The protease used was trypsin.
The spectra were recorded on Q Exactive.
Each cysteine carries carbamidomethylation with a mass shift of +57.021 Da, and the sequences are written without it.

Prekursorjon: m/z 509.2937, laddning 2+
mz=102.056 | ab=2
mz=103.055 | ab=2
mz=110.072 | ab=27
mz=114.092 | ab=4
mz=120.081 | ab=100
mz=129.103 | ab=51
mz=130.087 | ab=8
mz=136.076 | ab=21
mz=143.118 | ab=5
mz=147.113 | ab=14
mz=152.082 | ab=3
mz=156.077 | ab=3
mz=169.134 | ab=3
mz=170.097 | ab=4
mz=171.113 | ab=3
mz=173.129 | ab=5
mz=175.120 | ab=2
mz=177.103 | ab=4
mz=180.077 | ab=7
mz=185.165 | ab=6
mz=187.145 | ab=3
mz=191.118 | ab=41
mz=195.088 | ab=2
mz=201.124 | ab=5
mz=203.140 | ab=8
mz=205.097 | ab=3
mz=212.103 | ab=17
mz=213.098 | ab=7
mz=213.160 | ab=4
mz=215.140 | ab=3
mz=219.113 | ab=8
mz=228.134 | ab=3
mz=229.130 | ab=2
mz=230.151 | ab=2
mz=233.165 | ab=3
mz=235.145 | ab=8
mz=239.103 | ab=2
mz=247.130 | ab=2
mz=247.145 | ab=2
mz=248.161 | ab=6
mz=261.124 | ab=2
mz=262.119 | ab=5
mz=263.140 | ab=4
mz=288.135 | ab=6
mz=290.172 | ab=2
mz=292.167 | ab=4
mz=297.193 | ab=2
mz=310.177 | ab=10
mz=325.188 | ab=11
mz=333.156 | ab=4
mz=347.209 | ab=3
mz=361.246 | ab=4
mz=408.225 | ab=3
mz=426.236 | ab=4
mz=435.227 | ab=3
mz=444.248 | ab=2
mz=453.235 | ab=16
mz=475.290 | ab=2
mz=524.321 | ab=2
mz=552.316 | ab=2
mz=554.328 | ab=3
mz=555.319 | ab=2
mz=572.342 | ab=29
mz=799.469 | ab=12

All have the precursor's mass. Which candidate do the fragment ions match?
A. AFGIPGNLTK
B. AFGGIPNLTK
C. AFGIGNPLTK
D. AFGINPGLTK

Answer: B

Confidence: 99%
Peak assignments:
| m/z | ion |
|---|---|
| 120.081 | immonium F |
| 129.103 | y1-H2O |
| 130.087 | y1-NH3 |
| 143.118 | internal-GI-CO |
| 147.113 | y1 |
| 171.113 | internal-GI |
| 177.103 | internal-FG-CO |
| 187.145 | internal-LT-CO |
| 191.118 | a2 |
| 205.097 | internal-FG |
| 212.103 | internal-PN |
| 215.140 | internal-LT |
| 219.113 | b2 |
| 228.134 | internal-NL |
| 230.151 | y2-H2O |
| 248.161 | y2 |
| 262.119 | internal-FGG |
| 325.188 | internal-IPN |
| 333.156 | b4 |
| 361.246 | y3 |
| 426.236 | internal-PNLT |
| 475.290 | y4 |
| 554.328 | y5-H2O |
| 555.319 | y5-NH3 |
| 572.342 | y5 |
| 799.469 | y8 |